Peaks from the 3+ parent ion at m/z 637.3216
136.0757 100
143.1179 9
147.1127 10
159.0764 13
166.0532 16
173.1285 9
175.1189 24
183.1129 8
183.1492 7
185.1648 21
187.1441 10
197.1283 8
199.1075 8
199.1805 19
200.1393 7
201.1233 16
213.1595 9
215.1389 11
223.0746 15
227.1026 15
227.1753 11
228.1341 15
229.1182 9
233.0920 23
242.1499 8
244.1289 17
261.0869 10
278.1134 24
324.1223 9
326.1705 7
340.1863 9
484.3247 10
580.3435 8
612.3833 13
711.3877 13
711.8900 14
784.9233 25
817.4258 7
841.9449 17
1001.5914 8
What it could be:
1. YNFFDRFM[Oxidation]IQLIMR: 30%
2. YNFFDRFMIQLIM[Oxidation]R: 30%
Measured neutral mass: 1908.943 Da
Ions assigned (first sequence):
- 175.1189: y1
- 278.1134: b2
- 261.0869: b2-NH3
- 136.0757: imm(Y)

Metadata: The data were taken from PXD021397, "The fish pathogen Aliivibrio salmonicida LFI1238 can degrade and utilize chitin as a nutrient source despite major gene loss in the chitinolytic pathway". Taxonomy: Aliivibrio salmonicida LFI1238. Conditions of this sample: strain: LFI1238; medium: minimal medium with 1% beta-chitin as sole carbon source; time: mid-exponential phase. Peptides were generated by digestion with trypsin. Note that the data were acquired on Q Exactive with HCD fragmentation.